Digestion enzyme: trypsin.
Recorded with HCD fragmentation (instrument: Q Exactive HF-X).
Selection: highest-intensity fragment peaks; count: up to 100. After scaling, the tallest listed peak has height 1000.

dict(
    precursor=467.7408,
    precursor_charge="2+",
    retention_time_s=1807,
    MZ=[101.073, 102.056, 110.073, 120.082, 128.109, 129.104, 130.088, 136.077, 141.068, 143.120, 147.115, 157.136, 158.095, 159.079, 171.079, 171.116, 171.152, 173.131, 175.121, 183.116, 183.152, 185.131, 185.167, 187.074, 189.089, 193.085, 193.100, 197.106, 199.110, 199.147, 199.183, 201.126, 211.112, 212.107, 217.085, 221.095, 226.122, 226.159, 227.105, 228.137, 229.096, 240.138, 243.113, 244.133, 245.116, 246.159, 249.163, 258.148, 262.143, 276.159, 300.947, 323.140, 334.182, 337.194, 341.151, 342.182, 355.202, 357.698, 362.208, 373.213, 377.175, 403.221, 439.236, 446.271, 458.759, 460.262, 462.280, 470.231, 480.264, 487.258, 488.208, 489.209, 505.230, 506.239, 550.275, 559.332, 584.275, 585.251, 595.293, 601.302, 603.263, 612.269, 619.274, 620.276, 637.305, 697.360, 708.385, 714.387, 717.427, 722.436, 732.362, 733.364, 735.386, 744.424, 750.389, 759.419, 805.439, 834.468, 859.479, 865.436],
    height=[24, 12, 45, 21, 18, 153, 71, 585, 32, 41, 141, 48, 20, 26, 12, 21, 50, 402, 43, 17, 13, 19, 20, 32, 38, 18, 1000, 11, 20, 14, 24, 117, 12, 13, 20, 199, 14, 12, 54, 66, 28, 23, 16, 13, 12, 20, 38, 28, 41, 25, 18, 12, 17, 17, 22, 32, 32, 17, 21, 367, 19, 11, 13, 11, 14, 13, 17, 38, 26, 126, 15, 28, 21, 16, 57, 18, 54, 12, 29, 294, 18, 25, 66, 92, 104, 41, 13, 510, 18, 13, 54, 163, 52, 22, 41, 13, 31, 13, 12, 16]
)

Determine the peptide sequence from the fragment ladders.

Precursor at m/z 467.7408 and 2+, hence neutral mass 933.467 Da.

Series: y; read from: C-terminus; start: water plus a proton (19.018):
y1 147.115: +128.097 = K
y2 276.159: +129.044 = E
y3 373.213: +97.054 = P
y4 487.258: +114.045 = N
y5 601.302: +114.044 = N
y6 714.387: +113.085 = L/I
From: last y ion; to: whole peptide (MH+); difference: 220.09 = perhaps G + Y (order unknown)

The b series is read from the N-terminus and starts from a proton (1.007):
b2 221.095: +220.088 = perhaps G + Y (order unknown)
b3 334.182: +113.087 = L/I

From these steps alone: <220.088>LNNPEK. Leu and Ile weigh the same, so both are written L.

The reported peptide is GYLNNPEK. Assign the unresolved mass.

GY accounts for the 220.088 gap (calc. 220.085).
Total: 933.456 Da calculated, 933.467 Da from the precursor.

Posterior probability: 99%
Ion assignments:
mz,ion
193.10,a2
136.08,imm. Y
714.39,y6
373.21,y3
601.30,y5
221.10,b2
129.10,y1-H2O
147.12,y1
487.26,y4
130.09,y1-NH3
228.14,internal LN
227.11,internal PE
584.28,y5-NH3
697.36,y6-NH3
470.23,y4-NH3
342.18,internal LNN
355.20,y3-H2O
229.10,internal NN
258.15,y2-H2O
276.16,y2
341.15,internal NPE
199.11,internal PE-CO
357.70,y6^2+
334.18,b3
244.13,y4^2+
439.24,internal LNNP
212.11,internal NP
323.14,internal NPE-H2O
102.06,imm. E